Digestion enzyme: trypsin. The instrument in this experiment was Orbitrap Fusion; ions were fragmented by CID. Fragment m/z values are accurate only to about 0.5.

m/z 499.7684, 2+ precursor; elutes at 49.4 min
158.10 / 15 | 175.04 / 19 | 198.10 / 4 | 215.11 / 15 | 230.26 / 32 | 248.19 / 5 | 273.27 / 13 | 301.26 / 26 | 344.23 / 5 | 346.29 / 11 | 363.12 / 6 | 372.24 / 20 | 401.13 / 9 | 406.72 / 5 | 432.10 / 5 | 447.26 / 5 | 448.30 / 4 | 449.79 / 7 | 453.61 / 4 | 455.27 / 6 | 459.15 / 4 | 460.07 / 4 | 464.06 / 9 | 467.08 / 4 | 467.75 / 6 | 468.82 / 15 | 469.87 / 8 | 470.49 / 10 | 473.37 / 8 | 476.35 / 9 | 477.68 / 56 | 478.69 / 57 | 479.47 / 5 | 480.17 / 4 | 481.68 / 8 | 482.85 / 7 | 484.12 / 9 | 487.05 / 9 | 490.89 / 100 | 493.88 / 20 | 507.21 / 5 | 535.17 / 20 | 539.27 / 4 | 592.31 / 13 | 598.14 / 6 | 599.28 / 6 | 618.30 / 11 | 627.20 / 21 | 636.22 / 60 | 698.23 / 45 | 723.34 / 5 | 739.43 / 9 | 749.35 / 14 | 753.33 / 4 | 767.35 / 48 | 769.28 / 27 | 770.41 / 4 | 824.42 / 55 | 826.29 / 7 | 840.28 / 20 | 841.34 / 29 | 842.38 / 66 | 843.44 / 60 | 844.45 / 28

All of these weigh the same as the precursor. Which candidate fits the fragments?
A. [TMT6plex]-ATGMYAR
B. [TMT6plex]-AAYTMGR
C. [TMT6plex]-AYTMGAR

B
A count of matched b and y ions gives 6 for A, 11 for B and 7 for C.

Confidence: 99%
Interpreted peaks:
  158.10 y1-NH3
  175.04 y1
  215.11 y2-NH3
  273.27 a1
  301.26 b1
  344.23 a2
  363.12 y3
  372.24 b2
  447.26 y4-NH3
  464.06 y4
  490.89 precursor-H2O²⁺
  507.21 a3
  535.17 b3
  618.30 b4-H2O
  627.20 y5
  636.22 b4
  698.23 y6
  749.35 b5-H2O
  767.35 b5
  824.42 b6